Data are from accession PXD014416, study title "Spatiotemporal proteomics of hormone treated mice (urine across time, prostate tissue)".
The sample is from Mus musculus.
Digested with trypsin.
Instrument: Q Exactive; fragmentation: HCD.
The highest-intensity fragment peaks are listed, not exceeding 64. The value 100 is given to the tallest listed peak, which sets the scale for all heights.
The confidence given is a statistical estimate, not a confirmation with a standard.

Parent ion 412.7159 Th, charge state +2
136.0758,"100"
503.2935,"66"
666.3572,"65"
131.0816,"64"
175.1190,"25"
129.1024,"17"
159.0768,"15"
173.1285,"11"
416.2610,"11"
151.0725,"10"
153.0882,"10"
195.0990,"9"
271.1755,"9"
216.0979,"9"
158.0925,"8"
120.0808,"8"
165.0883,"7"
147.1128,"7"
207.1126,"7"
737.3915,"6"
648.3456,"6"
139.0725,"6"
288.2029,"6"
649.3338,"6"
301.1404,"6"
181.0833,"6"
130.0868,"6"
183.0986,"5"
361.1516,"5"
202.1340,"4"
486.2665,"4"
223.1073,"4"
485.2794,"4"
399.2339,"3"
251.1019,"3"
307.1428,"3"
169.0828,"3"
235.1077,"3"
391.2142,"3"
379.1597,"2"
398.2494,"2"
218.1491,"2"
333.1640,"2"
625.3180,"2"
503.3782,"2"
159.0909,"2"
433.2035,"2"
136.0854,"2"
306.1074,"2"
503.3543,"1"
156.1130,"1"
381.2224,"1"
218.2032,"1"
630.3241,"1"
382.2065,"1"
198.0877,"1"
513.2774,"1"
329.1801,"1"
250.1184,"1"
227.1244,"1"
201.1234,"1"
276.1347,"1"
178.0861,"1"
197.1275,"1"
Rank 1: SAYSQIR - near certain, 99%
Calculated monoisotopic mass: 823.4188 Da; Explained intensity: 74%; Bonds covered: 6 of 6; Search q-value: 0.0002; Source protein: Alpha-aminoadipic semialdehyde dehydrogenase (Aldh7a1, Q9DBF1); Measured neutral mass: 823.417 Da; Order not shown by the fragments: none
Peak identities: 175.1190 = y1, 288.2029 = y2, 416.2610 = y3, 503.2935 = y4, 666.3572 = y5, 737.3915 = y6, 159.0768 = b2, 158.0925 = y1-NH3, 271.1755 = y2-NH3, 398.2494 = y3-H2O, 399.2339 = y3-NH3, 485.2794 = y4-H2O, 486.2665 = y4-NH3, 648.3456 = y5-H2O, 649.3338 = y5-NH3, 131.0816 = a2, 198.0877 = int. SQ-H2O, 207.1126 = int. AY-CO, 216.0979 = int. SQ, 223.1073 = int. YS-CO, 235.1077 = int. AY, 251.1019 = int. YS, 329.1801 = int. SQI, 361.1516 = int. YSQ-H2O, 379.1597 = int. YSQ, 136.0758 = imm(Y)